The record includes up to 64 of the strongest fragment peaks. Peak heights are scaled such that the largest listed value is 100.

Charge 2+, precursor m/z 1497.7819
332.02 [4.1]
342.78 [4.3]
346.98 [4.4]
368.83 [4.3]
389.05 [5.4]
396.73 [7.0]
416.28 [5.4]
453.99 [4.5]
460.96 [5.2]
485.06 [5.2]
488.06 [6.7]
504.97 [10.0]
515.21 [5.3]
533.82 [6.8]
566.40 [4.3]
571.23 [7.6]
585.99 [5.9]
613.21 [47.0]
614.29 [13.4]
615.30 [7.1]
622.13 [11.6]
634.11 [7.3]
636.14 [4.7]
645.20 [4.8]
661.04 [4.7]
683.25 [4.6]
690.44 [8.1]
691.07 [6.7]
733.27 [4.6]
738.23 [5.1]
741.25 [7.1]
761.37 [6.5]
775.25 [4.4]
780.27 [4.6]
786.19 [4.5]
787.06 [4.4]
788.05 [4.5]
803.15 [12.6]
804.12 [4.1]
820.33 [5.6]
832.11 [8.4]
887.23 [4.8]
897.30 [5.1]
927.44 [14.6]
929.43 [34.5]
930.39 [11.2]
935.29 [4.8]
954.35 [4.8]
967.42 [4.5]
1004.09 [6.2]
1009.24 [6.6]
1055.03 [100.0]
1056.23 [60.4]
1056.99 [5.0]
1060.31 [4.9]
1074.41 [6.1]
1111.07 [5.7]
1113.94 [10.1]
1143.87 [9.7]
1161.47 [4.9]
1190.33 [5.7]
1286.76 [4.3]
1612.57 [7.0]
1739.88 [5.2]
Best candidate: AM[+15.9949]QASGQIPASVVPDTPQTAVPVVGSTITR
Chance of being right: 90%
Mods: oxidation on M2; Chemical formula: C128H216N36O44S; Monoisotopic mass: 2993.5492 Da; Intensity explained: 21%; Bond coverage: 8 of 29; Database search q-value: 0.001; Protein: Splicing factor U2AF 50 kDa subunit (U2af50, Q24562); Location: 61-90; Species: Drosophila melanogaster
Annotation: 346.98 (b3), 389.05 (y3), 488.06 (b5-17), 504.97 (b5), 634.11 (y6), 733.27 (y7), 775.25 (a8), 786.19 (b8-17), 803.15 (b8), 804.12 (b8 M+1), 832.11 (y8), 929.43 (y9), 930.39 (y9 M+1), 954.35 (b10-17), 1143.87 (y23-18(2+))

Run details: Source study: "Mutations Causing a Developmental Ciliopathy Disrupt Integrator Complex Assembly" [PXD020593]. Species in the dataset: Drosophila melanogaster and Homo sapiens. The sample: strain: S2. Digestion: trypsin. Acquired on Orbitrap Fusion. Fragment tolerance: 0.5 m/z.